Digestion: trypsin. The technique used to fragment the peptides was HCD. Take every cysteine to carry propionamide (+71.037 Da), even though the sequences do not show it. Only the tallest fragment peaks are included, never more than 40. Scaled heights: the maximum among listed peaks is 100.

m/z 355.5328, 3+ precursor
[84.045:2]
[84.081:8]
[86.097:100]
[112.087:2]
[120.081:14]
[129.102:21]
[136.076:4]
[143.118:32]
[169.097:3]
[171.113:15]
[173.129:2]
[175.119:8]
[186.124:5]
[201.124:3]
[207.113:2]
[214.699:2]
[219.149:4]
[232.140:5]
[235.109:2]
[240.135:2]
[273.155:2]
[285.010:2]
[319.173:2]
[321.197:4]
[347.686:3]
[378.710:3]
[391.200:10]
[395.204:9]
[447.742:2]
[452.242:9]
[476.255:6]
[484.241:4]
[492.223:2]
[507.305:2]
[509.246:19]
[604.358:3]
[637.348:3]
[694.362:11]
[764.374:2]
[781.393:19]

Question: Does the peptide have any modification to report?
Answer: No, nothing to report.

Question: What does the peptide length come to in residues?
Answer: 10 residues long.

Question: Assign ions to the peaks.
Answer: 175.119 = y1 +R, 232.140 = y2 +G, 395.204 = y3 +Y, 509.246 = y4 +N, 319.173 = y5++ +K, 694.362 = y6 +G, 347.686 = y6++, 781.393 = y7 +S, 391.200 = y7++, 447.742 = y8++ +L, 476.255 = y9++ +G, 171.113 = b2 +LG, 492.223 = y4-NH3, 764.374 = y7-NH3, 143.118 = a2, 173.129 = int LS-CO, 186.124 = int GK, 201.124 = int LS, 273.155 = int SGK, 84.081 = Imm-K-NH3, 86.097 = Imm-L/I, 112.087 = Imm-R-NH3, 136.076 = Imm-Y

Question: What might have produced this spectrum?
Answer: LGLSGKNYGR - secure, 99%

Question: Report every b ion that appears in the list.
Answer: b2.

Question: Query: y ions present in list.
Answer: y1, y2, y3, y4, y5, y6, y7, y8 and y9.

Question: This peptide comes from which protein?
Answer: Ribulose bisphosphate carboxylase large chain (rbcL, G9FID8, Phaeocystis antarctica), residues 182 to 191 (shared; other genes: 2).

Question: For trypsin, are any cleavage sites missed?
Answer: 1 found, after K6.